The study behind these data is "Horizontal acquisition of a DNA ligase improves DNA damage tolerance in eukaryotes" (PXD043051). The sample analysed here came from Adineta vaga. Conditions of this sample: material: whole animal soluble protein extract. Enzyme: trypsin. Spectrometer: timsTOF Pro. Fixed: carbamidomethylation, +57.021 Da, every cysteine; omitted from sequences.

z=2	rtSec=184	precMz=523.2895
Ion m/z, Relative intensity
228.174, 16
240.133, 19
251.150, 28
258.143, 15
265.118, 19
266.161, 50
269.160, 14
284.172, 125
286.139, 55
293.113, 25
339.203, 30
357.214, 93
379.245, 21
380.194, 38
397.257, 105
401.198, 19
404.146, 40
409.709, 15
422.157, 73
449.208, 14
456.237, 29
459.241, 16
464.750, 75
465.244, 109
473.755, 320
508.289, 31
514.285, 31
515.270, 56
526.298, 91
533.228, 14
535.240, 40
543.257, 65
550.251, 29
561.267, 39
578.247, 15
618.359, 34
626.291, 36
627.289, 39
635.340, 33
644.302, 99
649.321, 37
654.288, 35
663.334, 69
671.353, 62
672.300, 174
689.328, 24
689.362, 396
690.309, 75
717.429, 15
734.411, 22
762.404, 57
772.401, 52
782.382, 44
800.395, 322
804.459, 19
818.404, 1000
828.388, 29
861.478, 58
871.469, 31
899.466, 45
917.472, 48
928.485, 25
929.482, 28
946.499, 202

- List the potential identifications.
  VKEYELHK [almost certain, 99%]

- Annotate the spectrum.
  228.174 b2+ | 240.133 internal-KE-H2O | 251.150 internal-LH | 258.143 internal-KE | 265.118 internal-EY-CO | 266.161 y2-H2O+ | 284.172 y2+ | 293.113 internal-EY | 339.203 b3-H2O+ | 357.214 b3+ | 379.245 y3-H2O+ | 380.194 internal-ELH | 397.257 y3+ | 401.198 y6-NH3++ | 404.146 internal-EYE-H2O | 409.709 y6++ | 422.157 internal-EYE | 464.750 y7-H2O++ | 465.244 y7-NH3++ | 473.755 y7++ | 508.289 y4-H2O+ | 514.285 precursor-H2O++ | 526.298 y4+ | 535.240 internal-EYEL | 543.257 internal-YELH | 550.251 internal-KEYE | 649.321 b5+ | 671.353 y5-H2O+ | 689.362 y5+ | 734.411 a6+ | 762.404 b6+ | 800.395 y6-H2O+ | 818.404 y6+ | 871.469 a7+ | 899.466 b7+ | 928.485 y7-H2O+ | 929.482 y7-NH3+ | 946.499 y7+